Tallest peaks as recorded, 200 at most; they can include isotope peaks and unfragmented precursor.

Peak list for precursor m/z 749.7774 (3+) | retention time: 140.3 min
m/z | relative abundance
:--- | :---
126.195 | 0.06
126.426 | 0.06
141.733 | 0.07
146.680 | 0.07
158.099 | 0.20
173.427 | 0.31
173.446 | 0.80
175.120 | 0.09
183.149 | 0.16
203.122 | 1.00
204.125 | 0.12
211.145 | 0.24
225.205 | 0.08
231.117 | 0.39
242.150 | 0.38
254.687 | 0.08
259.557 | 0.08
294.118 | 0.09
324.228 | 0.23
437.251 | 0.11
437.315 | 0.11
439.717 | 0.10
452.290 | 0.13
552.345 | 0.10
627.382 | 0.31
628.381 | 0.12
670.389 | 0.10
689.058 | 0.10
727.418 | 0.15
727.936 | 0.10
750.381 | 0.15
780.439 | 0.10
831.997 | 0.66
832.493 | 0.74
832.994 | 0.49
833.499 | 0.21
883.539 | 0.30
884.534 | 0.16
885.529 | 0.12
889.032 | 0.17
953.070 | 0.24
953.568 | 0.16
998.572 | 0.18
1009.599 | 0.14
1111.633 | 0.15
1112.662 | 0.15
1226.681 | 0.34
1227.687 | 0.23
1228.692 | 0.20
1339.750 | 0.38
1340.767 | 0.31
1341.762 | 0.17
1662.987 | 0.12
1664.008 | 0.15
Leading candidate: MVIGALPLLLDLDKQPILER - 90%
PTMs: none; Mass error: +1.4 ppm; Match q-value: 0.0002; From protein: Leucine-rich repeat-containing protein 46 (Lrrc46, Q9DAP0); Protein's organism: Mus musculus; Neutral mass: 2246.310 Da
Annotated peaks: y1 at 175.120; internal LP-CO at 183.149; a2 at 203.122; a2 M+1 at 204.125; internal LP at 211.145; b2 at 231.117; internal IGA at 242.150; internal LPL at 324.228; internal LPLL at 437.315; internal QPIL at 452.290; internal PLLLD at 552.345; y5 at 627.382; y5 M+1 at 628.381; y11^2+ at 670.389; y14^2+ at 831.997; y14^2+ M+1 at 832.493; y14^2+ M+2 at 832.994; y14^2+ M+3 at 833.499; y7 at 883.539; y8 at 998.572; y9 at 1111.633; y10 at 1226.681; y10 M+1 at 1227.687; y10 M+2 at 1228.692; y11 at 1339.750; y14 at 1662.987

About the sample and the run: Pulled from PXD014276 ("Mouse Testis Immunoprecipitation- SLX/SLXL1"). The sample is from Mus musculus. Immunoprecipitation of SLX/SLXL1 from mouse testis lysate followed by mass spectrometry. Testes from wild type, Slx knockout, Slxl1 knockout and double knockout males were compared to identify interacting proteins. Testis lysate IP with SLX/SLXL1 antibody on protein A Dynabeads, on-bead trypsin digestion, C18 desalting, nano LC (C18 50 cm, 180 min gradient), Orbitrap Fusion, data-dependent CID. Sample details: material: testis lysate; treatment: SLX/SLXL1 antibody immunoprecipitation. The peptides result from digestion with trypsin. Which fragmentation method? HCD.